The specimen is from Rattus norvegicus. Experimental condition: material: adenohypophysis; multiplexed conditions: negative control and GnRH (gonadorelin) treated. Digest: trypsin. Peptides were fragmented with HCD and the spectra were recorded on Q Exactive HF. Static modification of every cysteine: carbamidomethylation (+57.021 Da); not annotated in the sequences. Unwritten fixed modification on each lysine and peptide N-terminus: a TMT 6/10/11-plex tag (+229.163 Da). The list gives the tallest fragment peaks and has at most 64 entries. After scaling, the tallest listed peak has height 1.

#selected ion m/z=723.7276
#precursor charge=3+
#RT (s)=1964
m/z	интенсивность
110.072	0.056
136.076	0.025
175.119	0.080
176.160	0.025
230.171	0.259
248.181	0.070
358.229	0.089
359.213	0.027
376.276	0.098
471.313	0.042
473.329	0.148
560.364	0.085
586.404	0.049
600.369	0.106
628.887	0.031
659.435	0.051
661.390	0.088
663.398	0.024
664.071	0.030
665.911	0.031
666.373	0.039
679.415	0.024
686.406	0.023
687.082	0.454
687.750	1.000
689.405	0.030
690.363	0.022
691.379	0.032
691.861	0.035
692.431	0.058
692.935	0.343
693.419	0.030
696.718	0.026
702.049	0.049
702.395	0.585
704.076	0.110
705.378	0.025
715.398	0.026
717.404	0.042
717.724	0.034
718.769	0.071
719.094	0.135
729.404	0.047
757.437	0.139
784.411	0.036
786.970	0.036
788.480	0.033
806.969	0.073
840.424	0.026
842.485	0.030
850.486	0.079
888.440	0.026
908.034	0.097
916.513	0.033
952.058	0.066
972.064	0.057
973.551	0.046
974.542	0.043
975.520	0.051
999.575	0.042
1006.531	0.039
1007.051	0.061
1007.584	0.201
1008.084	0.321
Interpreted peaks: 175.119 y1 +R, 661.390 y9²⁺, 359.213 b1 +E, 690.363 b8²⁺, 916.513 b12²⁺, 702.395 precursor-CH4SO³⁺, 717.724 precursor-H2O³⁺, 136.076 Imm-Y, 230.171 cleaved tag
Suggested sequence: EQM[+15.9949]VDSSKPELLYR, probability 0.90
Modified residues: oxidation on M3
Formula: C89[13C]8H159N21[15N]2O30S
Theoretical neutral mass: 2168.1553 Da
Mass error: +2.6 ppm
Share of listed intensity explained: 19%
Bonds covered: 5 of 13
Protein's organism: Rattus norvegicus